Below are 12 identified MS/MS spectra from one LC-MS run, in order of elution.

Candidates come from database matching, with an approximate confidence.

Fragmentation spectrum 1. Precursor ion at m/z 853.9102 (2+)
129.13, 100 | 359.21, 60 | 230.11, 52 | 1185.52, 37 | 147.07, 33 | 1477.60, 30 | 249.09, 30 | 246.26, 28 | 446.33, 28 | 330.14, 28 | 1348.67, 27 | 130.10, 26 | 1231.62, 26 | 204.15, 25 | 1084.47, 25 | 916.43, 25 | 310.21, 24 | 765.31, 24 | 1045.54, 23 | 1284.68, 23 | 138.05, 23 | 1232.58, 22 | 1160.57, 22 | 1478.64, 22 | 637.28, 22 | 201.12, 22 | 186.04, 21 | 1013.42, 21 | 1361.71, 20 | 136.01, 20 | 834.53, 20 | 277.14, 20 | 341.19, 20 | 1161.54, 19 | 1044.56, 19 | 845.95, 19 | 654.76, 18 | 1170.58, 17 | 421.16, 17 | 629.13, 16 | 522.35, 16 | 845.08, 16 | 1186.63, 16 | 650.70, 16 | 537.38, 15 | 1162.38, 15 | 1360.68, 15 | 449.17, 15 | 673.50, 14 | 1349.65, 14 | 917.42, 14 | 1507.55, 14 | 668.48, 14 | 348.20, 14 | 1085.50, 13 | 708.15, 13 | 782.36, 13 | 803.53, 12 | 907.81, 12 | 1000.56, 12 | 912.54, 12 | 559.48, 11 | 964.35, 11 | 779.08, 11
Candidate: TKEYTACELMNIYK
Match confidence: probable, 90%
Taxon: Homo sapiens
What each peak is:
  147.07 y1
  310.21 y2
  537.38 y4
  1013.42 y8
  1084.47 y9
  1185.52 y10
  1348.67 y11
  1477.60 y12
  803.53 y13^2
  230.11 b2
  359.21 b3
  522.35 b4
  1170.58 b10
  129.13 y1-H2O
  341.19 b3-H2O
  845.08 parent-H2O^2
  136.01 Y immonium
  1085.50 y9 M+1
  1186.63 y10 M+1
  1349.65 y11 M+1
  1478.64 y12 M+1

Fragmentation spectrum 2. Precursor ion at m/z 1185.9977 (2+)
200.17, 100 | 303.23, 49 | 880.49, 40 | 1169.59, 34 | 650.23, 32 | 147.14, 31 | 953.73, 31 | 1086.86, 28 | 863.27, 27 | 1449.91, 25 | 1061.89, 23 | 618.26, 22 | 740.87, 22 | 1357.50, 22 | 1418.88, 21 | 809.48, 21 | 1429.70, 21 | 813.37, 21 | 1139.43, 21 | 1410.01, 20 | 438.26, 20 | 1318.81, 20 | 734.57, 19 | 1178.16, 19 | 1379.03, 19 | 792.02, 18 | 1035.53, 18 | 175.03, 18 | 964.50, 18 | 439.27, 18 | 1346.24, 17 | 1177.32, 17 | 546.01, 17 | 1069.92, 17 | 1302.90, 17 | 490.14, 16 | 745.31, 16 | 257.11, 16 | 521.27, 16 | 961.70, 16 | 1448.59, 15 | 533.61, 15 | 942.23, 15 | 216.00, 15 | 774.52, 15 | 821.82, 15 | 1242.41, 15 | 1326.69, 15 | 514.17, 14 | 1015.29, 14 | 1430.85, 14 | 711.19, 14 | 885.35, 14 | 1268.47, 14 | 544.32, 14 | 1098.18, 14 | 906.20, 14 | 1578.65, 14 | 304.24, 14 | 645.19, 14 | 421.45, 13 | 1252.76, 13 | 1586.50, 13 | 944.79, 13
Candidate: AQCYMDTEQYEEAVRDYEK
Match confidence: probable, 90%
Taxon: Homo sapiens
What each peak is:
  147.14 y1
  439.27 y3
  809.48 y6
  880.49 y7
  1429.70 y11
  953.73 y15^2
  200.17 b2
  303.23 b3
  813.37 b7
  438.26 a4
  1177.32 parent-H2O^2
  1430.85 y11 M+1

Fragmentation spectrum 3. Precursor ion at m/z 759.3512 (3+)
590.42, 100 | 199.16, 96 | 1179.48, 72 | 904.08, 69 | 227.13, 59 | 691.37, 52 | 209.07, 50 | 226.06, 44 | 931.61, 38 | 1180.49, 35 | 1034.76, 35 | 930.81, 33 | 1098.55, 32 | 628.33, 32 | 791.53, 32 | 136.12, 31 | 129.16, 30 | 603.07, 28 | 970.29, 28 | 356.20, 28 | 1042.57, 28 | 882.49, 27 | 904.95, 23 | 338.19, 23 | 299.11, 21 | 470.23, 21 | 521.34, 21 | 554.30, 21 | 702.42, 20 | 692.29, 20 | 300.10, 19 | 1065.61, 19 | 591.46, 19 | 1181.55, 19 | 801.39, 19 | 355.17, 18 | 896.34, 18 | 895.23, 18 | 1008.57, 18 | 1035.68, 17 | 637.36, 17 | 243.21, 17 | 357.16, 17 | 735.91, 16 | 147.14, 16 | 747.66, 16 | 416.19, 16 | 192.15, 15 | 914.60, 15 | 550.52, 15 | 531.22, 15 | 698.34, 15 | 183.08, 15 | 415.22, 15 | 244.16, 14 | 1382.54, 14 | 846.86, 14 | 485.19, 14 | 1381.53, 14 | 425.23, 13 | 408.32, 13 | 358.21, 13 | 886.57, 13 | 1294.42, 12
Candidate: ILENPQSLSDPNNYHEFCR
Match confidence: probable, 90%
Taxon: Homo sapiens
What each peak is:
  425.23 y3
  554.30 y4
  1179.48 y9
  590.42 y9^2
  1294.42 y10
  1381.53 y11
  747.66 y12^2
  791.53 y13^2
  904.08 y15^2
  603.07 y15^3
  227.13 b2
  356.20 b3
  470.23 b4
  209.07 b2-H2O
  338.19 b3-H2O
  1042.57 b18-H2O^2
  199.16 a2
  691.37 y5 or y11^2
  136.12 Y immonium
  1180.49 y9 M+1
  1382.54 y11 M+1

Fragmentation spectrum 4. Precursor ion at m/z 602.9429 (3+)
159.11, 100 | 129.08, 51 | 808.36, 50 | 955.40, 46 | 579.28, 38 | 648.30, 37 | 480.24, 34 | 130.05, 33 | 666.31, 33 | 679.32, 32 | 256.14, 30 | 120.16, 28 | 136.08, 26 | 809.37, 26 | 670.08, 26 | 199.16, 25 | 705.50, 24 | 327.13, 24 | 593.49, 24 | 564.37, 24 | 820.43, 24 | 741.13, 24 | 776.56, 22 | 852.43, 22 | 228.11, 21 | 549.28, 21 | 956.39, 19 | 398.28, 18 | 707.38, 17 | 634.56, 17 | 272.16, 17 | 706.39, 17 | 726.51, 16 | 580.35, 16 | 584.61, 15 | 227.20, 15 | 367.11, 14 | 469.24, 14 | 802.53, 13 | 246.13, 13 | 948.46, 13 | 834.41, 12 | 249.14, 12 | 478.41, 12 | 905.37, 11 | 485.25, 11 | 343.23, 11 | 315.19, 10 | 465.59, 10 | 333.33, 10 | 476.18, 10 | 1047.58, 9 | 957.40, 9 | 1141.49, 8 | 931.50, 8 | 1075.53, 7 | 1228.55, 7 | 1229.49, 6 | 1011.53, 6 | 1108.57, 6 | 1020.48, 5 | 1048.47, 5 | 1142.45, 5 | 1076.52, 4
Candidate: HNDLVSWFEDCKEGK
Match confidence: probable, 90%
Taxon: Homo sapiens
What each peak is:
  333.33 y3
  564.37 y5
  679.32 y6
  808.36 y7
  955.40 y8
  478.41 y8^2
  1141.49 y9
  1228.55 y10
  367.11 b3
  480.24 b4
  579.28 b5
  666.31 b6
  852.43 b7
  802.53 b13^2
  129.08 y1-H2O
  315.19 y3-H2O
  469.24 y8-H2O^2
  648.30 b6-H2O
  834.41 b7-H2O
  120.16 F immonium
  159.11 W immonium
  580.35 b5 M+1
  809.37 y7 M+1
  956.39 y8 M+1
  1142.45 y9 M+1
  1229.49 y10 M+1

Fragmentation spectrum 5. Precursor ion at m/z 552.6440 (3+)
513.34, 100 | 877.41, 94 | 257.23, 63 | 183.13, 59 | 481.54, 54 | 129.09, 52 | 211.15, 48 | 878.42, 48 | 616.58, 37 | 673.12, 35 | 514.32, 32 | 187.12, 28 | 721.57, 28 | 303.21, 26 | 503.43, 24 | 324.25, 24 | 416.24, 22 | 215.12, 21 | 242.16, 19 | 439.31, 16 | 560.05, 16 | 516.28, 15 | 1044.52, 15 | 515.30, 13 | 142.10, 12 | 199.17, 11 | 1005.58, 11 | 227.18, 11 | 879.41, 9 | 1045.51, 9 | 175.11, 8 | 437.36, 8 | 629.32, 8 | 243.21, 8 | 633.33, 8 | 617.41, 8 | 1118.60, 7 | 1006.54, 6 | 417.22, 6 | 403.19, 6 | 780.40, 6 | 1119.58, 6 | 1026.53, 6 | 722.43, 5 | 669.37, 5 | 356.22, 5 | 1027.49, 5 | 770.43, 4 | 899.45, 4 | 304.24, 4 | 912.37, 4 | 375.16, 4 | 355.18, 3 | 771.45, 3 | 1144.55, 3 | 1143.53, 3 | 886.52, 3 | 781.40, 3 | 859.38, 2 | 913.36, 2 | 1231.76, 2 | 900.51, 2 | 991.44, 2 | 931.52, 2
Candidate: GCLELIKETGVPIAGR
Match confidence: probable, 90%
Taxon: Homo sapiens
What each peak is:
  175.11 y1
  303.21 y3
  416.24 y4
  513.34 y5
  257.23 y5^2
  669.37 y7
  770.43 y8
  899.45 y9
  403.19 b4
  516.28 b5
  629.32 b6
  886.52 b8
  1044.52 b10
  1143.53 b11
  215.12 y2-NH3
  1026.53 b10-H2O
  417.22 y4 M+1
  900.51 y9 M+1
  1045.51 b10 M+1

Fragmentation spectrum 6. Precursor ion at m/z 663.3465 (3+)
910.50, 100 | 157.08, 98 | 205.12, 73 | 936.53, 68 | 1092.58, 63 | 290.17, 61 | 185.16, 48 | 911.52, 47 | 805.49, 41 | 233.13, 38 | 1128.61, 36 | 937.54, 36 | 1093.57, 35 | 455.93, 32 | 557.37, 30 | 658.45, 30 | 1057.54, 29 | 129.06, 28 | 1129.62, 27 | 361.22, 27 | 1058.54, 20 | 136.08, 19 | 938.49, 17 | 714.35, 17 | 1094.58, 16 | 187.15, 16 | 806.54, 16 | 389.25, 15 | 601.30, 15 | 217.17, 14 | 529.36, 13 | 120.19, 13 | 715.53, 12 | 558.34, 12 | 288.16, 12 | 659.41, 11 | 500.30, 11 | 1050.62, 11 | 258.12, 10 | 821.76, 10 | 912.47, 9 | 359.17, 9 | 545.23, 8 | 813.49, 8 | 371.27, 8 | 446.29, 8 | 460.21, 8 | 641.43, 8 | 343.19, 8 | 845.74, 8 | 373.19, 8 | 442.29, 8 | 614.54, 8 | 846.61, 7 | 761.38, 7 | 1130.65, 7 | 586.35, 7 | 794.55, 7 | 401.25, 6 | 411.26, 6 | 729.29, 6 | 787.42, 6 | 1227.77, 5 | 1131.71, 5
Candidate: LALCSADSVAFPVLTHSTR
Match confidence: probable, 90%
Taxon: Homo sapiens
What each peak is:
  500.30 y4
  601.30 y5
  714.35 y6
  813.49 y7
  910.50 y8
  455.93 y8^2
  1057.54 y9
  529.36 y9^2
  1128.61 y10
  1227.77 y11
  614.54 y11^2
  794.55 y15^2
  845.74 y16^2
  185.16 b2
  401.25 b4
  761.38 b8
  258.12 y2-H2O
  373.19 a4
  460.21 a5
  157.08 a2 or y1-H2O
  120.19 F immonium
  911.52 y8 M+1
  1058.54 y9 M+1
  1129.62 y10 M+1

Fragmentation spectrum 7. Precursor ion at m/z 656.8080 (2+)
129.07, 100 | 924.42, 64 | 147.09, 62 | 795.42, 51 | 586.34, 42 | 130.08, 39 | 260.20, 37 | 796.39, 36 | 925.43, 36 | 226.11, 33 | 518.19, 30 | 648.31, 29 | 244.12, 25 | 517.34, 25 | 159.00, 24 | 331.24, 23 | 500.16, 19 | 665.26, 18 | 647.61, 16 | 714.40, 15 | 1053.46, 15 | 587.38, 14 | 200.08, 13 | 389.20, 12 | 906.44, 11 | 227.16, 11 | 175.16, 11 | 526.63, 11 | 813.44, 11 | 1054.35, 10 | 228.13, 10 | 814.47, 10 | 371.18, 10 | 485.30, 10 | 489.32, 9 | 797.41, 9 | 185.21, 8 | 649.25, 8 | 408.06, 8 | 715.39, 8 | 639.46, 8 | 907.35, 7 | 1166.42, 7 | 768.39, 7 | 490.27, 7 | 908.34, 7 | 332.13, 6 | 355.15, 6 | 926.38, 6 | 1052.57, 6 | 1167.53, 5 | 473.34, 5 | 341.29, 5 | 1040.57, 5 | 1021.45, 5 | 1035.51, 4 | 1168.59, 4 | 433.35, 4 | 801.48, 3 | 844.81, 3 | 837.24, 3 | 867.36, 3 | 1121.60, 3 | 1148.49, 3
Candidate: [+42.0106]-CDKEFMWALK
Match confidence: probable, 90%
Taxon: Homo sapiens
What each peak is:
  147.09 y1
  260.20 y2
  331.24 y3
  517.34 y4
  648.31 y5
  795.42 y6
  924.42 y7
  1052.57 y8
  389.20 b3
  518.19 b4
  665.26 b5
  1053.46 b8
  1166.42 b9
  129.07 y1-H2O
  906.44 y7-H2O
  371.18 b3-H2O
  500.16 b4-H2O
  1148.49 b9-H2O
  768.39 a6
  647.61 parent-H2O^2
  159.00 W immonium
  649.25 y5 M+1
  925.43 y7 M+1
  1054.35 b8 M+1

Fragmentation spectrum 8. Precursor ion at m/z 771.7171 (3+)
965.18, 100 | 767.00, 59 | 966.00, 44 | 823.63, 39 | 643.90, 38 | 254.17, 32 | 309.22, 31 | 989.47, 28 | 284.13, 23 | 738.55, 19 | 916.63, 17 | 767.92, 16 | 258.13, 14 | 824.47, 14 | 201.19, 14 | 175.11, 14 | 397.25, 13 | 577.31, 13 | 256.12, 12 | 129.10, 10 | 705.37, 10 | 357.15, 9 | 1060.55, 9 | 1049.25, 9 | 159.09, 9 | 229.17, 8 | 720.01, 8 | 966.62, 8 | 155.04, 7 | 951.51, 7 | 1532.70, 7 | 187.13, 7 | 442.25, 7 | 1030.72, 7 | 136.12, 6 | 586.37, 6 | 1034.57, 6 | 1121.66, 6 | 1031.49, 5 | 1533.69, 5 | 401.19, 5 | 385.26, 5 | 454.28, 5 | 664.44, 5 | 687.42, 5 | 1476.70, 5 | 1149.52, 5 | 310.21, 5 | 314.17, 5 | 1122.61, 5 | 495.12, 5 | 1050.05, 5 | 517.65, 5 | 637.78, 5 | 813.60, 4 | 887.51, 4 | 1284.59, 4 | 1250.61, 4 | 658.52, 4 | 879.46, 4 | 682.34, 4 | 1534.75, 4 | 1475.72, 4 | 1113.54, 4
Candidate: VGPMPWLGPQTDESIKGLCER
Match confidence: probable, 90%
Taxon: Homo sapiens
What each peak is:
  175.11 y1
  577.31 y5
  705.37 y6
  1034.57 y9
  1149.52 y10
  1250.61 y11
  1475.72 y13
  738.55 y13^2
  1532.70 y14
  767.00 y14^2
  823.63 y15^2
  916.63 y16^2
  965.18 y17^2
  643.90 y17^3
  1030.72 y18^2
  254.17 b3
  385.26 b4
  887.51 y8-H2O
  129.10 a2
  357.15 a4
  159.09 W immonium
  1533.69 y14 M+1

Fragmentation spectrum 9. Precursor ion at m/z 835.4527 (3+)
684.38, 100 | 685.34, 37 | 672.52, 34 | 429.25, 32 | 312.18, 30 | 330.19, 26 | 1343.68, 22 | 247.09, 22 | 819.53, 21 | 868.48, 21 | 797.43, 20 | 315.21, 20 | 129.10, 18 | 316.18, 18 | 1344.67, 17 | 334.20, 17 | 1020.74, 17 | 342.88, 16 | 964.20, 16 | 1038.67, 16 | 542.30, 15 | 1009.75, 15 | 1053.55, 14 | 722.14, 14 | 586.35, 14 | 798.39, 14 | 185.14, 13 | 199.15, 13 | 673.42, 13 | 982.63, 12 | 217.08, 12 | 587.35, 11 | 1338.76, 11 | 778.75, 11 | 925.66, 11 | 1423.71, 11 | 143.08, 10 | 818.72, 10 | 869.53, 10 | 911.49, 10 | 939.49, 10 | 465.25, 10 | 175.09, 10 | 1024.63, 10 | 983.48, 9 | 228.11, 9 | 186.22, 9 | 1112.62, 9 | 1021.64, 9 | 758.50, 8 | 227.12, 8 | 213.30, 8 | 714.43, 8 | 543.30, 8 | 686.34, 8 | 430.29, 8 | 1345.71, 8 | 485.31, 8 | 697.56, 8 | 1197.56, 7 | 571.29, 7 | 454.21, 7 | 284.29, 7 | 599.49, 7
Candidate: DTIVLLCKPEPELNAAIPSANPAK
Match confidence: probable, 90%
Taxon: Homo sapiens
What each peak is:
  315.21 y3
  587.35 y6
  684.38 y7
  342.88 y7^2
  797.43 y8
  868.48 y9
  939.49 y10
  1053.55 y11
  925.66 y18^2
  217.08 b2
  330.19 b3
  542.30 b5
  758.50 b7
  1112.62 b10
  1338.76 b12
  911.49 b17^2
  129.10 y1-H2O
  199.15 b2-H2O
  312.18 b3-H2O
  429.25 y4 or b4
  1038.67 y20^2 or b20^2
  685.34 y7 M+1

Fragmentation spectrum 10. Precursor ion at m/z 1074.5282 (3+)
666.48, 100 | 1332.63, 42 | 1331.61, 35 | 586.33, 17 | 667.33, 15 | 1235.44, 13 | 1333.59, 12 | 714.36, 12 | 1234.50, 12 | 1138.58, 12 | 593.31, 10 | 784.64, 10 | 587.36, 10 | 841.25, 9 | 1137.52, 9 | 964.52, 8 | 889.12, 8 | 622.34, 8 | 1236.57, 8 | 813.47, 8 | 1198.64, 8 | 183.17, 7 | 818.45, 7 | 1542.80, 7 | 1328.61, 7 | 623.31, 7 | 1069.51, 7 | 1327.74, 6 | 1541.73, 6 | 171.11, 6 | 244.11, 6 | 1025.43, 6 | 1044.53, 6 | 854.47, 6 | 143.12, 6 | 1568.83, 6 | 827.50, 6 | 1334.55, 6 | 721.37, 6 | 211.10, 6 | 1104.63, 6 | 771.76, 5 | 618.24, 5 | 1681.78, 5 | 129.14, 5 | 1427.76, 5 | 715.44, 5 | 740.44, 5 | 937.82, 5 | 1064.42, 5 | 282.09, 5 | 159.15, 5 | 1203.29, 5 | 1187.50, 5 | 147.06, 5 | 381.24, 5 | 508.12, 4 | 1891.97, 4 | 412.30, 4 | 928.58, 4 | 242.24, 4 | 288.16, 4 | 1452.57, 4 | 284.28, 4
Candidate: VAATSLGNLTNHGSEDLPLPPGWSVDWTMR
Match confidence: probable, 90%
Error: +0.5 ppm | Share of listed intensity explained: 48% | Bond coverage: 13 of 29 | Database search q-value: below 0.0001 | Taxon: Homo sapiens
What each peak is:
  593.31 y4
  1137.52 y9
  1234.50 y10
  1331.61 y11
  666.48 y11^2
  1541.73 y13
  171.11 b2
  242.24 b3
  714.36 b8
  827.50 b9
  928.58 b10
  1452.57 b15
  784.64 b16^2
  841.25 b17^2
  889.12 b18^2
  288.16 y2-H2O
  1427.76 y12-NH3
  1138.58 y20-H2O^2
  412.30 b5-H2O
  1025.43 b11-NH3
  143.12 a2
  159.15 W immonium
  715.44 b8 M+1
  1542.80 y13 M+1

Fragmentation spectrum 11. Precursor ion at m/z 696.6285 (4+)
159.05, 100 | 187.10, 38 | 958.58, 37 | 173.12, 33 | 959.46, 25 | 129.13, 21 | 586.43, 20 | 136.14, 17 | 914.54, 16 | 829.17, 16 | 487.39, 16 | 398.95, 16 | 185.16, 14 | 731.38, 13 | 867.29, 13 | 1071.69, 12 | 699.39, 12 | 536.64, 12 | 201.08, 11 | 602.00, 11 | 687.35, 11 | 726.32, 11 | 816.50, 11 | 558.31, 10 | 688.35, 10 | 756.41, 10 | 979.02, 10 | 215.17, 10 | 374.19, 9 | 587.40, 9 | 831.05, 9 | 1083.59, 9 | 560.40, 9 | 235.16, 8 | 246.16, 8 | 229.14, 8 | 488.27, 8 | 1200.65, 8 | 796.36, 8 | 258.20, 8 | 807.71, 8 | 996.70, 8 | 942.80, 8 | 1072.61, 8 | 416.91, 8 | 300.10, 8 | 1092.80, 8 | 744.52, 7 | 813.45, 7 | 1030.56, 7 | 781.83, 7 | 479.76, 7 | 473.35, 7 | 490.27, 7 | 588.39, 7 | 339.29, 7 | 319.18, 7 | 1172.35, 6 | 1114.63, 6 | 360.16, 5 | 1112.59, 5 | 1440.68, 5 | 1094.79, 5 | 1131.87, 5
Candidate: SVIGLMDIKPVDWEEIGGLEDVKLK
Match confidence: probable, 90%
Error: +0.8 ppm | Share of listed intensity explained: 37% | Bond coverage: 7 of 24 | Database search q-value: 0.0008 | Taxon: Homo sapiens
What each peak is:
  487.39 y4
  731.38 y6
  958.58 y9
  1071.69 y10
  1200.65 y11
  187.10 b2
  300.10 b3
  129.13 y1-H2O
  339.29 b4-H2O
  159.05 W immonium
  959.46 y9 M+1
  1072.61 y10 M+1

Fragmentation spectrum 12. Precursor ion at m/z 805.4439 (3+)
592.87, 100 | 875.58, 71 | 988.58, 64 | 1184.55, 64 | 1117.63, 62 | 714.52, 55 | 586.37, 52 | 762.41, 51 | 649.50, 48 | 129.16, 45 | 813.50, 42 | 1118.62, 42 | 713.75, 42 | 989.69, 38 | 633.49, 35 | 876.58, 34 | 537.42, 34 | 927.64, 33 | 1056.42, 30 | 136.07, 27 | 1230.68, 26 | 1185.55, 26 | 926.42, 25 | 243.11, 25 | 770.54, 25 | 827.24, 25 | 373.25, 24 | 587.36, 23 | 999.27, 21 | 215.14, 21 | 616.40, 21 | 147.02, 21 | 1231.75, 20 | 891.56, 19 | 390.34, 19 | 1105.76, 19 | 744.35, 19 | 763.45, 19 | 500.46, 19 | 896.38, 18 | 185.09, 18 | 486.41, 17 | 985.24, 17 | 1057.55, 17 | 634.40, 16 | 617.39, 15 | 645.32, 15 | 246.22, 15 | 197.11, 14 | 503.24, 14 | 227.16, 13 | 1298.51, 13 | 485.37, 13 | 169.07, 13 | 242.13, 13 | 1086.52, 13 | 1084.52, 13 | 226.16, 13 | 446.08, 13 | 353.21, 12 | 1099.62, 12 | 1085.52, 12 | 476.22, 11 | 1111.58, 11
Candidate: KPLHYAADCGQLEILEFLLLK
Match confidence: probable, 90%
Taxon: Homo sapiens
What each peak is:
  147.02 y1
  373.25 y3
  486.41 y4
  633.49 y5
  762.41 y6
  875.58 y7
  988.58 y8
  1117.63 y9
  1230.68 y10
  226.16 b2
  476.22 b4
  896.38 b8
  500.46 b9^2
  1056.42 b10
  1184.55 b11
  592.87 b11^2
  649.50 b12^2
  713.75 b13^2
  770.54 b14^2
  827.24 b15^2
  891.56 b16^2
  242.13 y2-H2O
  243.11 y2-NH3
  744.35 y6-H2O
  1099.62 y9-H2O
  136.07 Y immonium
  634.40 y5 M+1
  763.45 y6 M+1
  876.58 y7 M+1
  989.69 y8 M+1
  1057.55 b10 M+1
  1118.62 y9 M+1
  1185.55 b11 M+1
  1231.75 y10 M+1

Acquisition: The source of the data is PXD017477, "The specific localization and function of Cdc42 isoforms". Taxonomy: Homo sapiens. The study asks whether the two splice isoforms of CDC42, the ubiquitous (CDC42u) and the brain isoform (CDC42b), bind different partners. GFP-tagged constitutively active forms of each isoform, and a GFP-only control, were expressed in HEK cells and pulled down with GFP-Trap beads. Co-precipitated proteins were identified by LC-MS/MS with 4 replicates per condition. Sample conditions: strain: HEK; material: cell lysate; extract: GFP-Trap immunoprecipitation, on-bead trypsin/LysC digest; time: 2 days after transfection. Digestion protease: trypsin. Instrument = Orbitrap Fusion; fragmentation = HCD. Fragment m/z values are accurate only to about 0.5.